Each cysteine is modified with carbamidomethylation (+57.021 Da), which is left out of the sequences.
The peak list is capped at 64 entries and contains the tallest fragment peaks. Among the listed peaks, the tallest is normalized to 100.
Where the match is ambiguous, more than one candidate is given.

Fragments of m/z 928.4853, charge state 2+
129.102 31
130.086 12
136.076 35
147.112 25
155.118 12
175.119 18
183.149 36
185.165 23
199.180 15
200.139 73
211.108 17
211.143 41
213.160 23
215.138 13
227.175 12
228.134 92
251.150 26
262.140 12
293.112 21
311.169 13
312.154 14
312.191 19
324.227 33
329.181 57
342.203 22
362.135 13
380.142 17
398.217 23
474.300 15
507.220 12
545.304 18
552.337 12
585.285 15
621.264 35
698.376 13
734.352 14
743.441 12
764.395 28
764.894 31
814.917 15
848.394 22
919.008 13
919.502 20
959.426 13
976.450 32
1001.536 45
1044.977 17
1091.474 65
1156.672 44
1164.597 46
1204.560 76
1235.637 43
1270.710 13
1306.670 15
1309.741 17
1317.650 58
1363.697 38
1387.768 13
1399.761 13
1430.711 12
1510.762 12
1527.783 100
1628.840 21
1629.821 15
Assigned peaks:
1527.783	y13
228.134	b2
1204.560	y10
200.139	a2
1091.474	y9
1317.650	y11
329.181	b3
211.143	internal PI
183.149	internal PI-CO
621.264	y5
324.227	internal PIL
976.450	y8
764.894	y13(2+) M+1
129.102	y1-H2O
764.395	y13(2+)
147.112	y1
848.394	y7
1628.840	y14
312.191	internal ITP
211.108	b2-NH3
814.917	y14(2+)
199.180	internal IL-CO
734.352	y6
312.154	b3-NH3
311.169	b3-H2O
215.138	internal IT
959.426	y8-NH3
227.175	internal IL
507.220	y4
130.086	y1-NH3
1430.711	y12
1510.762	y13-NH3
262.140	y2
552.337	internal PILLD
Possible identities:
1) NITPILLDQNINNMDK (prob. 0.99)
Modified residues: none
Formula: C79H134N22O27S
Theoretical neutral mass: 1854.9509 Da
Error: +2.7 ppm
Share of listed intensity explained: 62%
Bond coverage: 13 of 15
Source protein: Protein ROP (100119538, A0A7M7LJ98)
Protein positions: 390-405
Precursor neutral mass: 1854.956 Da
Order taken from the database: N1-I2, N13-M14
Likely co-fragmented peptide: IVELEEELRVVGNNLK (2+), giving b2 213.160, b3 342.203, y5 545.304, y7 743.441, y11 1270.710, b11 1309.741, y12 1399.761

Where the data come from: Organism of origin: Nasonia vitripennis. Proteins were cut into peptides with trypsin. Source instrument: Q Exactive HF.